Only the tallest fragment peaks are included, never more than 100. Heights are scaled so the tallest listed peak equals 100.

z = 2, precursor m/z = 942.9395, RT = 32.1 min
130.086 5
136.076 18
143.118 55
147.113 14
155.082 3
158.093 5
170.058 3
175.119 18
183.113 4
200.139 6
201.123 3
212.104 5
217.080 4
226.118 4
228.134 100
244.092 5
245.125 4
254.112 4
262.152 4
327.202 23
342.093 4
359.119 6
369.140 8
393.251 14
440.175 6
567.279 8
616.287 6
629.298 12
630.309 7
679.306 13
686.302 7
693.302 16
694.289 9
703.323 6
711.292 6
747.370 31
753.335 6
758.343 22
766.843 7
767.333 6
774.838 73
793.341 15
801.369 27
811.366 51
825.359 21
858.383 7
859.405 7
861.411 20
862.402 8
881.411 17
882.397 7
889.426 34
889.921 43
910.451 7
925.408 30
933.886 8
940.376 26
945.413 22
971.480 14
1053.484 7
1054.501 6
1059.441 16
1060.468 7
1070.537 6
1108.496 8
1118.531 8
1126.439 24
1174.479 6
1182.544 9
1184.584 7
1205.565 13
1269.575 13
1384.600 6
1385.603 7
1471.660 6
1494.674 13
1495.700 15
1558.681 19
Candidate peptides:
1) (cam)-IGVSSDSGSINPM(ox)SEGFK	0.70
2) another sequence or form	0.30
Precursor neutral mass: 1883.864 Da
Fragment ions:
130.09 y1-NH3
143.12 a1
147.11 y1
200.14 a2
228.13 b2
327.20 b3
567.28 y5
616.29 b6
703.32 b7
747.37 y7-CH4SO
811.37 y7
861.41 y8-CH4SO
925.41 y8
1108.50 y10-NH3
1182.54 y11
1269.58 y12
1384.60 y13
1385.60 y13 isotope
1494.67 y15-CH4SO
1558.68 y15

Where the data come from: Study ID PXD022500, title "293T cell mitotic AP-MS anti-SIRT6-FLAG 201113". The sample material stems from Homo sapiens. The sample: strain: HEK293T; material: cells; treatment: paclitaxel (mitotic arrest); time: mitosis; medium: DMEM with 10% fetal bovine serum; extract: anti-FLAG immunoprecipitation, in-gel digest. The digestion used trypsin. For these measurements the instrument was Q Exactive HF and fragmentation was done by HCD.